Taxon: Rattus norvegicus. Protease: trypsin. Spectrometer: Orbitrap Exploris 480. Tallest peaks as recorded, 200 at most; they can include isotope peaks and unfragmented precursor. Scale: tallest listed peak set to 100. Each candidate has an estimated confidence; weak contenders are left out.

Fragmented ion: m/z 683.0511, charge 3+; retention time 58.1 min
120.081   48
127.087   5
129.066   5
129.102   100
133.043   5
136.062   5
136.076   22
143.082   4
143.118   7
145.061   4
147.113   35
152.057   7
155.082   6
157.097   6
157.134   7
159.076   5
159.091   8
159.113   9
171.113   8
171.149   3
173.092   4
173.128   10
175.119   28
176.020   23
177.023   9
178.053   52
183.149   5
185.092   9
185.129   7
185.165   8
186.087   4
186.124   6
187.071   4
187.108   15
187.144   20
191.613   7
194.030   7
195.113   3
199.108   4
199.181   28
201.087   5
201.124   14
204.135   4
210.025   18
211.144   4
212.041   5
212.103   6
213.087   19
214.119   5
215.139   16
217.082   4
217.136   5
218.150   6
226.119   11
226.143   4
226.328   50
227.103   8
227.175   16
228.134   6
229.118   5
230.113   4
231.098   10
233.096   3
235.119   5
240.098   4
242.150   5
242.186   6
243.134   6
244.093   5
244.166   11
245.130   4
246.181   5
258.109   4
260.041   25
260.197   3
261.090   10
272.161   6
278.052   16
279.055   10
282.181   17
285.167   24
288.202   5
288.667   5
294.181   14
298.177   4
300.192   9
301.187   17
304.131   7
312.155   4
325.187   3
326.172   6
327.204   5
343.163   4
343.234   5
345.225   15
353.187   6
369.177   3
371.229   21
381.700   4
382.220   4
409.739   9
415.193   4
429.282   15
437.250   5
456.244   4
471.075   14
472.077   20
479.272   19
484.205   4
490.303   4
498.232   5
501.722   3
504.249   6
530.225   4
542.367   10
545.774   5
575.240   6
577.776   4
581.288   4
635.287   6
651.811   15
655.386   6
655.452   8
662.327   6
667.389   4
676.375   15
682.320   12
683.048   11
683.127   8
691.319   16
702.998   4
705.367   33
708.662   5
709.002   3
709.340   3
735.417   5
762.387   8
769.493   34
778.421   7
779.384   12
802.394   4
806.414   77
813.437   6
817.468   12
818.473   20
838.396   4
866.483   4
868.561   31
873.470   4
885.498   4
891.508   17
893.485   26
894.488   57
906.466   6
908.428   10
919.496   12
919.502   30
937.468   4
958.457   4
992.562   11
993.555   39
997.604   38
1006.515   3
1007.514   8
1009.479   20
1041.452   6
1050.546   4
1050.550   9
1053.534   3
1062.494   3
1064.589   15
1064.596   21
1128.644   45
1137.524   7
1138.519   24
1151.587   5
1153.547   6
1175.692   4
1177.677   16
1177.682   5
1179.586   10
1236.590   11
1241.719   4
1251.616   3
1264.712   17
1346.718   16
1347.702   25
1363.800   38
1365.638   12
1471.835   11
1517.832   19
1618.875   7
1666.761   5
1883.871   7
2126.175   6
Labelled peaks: y1 +K (147.113); y2 +P (244.166); y3 +G (301.187); y4 +K (429.282); y5 +L (542.367); y6 +L (655.452); y7 +N (769.493); y8 +V (868.561); y9 +E (997.604); y10 +M (1128.644); y11 +I (1241.719); b2 +RQ (285.167); b3 +P (382.220); b3²⁺ (191.613); b4 +P (479.272); b5²⁺ +P (288.667); b6 +E (705.367); b6²⁺ (353.187); b7 +T (806.414); b8 +I (919.502); b9 +M (1050.550); b10 +E (1179.586); b14 (1618.875); y1-H2O (129.102); y9-H2O²⁺ (490.303); b10-H2O²⁺ (581.288); b16-H2O²⁺ (893.485); a7 (778.421); a8 (891.508); a10 (1151.587); parent³⁺ (683.048); int(VNL) (327.204); int(EVN) (343.163); int(EVNL) (456.244)
ID: RQPPPETIMEVNLLKGPK - 99%
Elemental formula: C91H155N25O26S
Theoretical neutral mass: 2046.1296 Da
Mass error: +0.9 ppm
Intensity explained: 29%
Backbone bonds with an ion: 16 of 17
Observed mass: 2046.131 Da
Stretches of unproven order: R1-Q2
Looks chimeric with: VSLAVSAFKDGLR, 2+, precursor 681.89. Ions: y1 (175.119); b2 (187.108); y2 (288.202); b3 (300.192); y3 (345.225); b4 (371.229); y6 (735.417)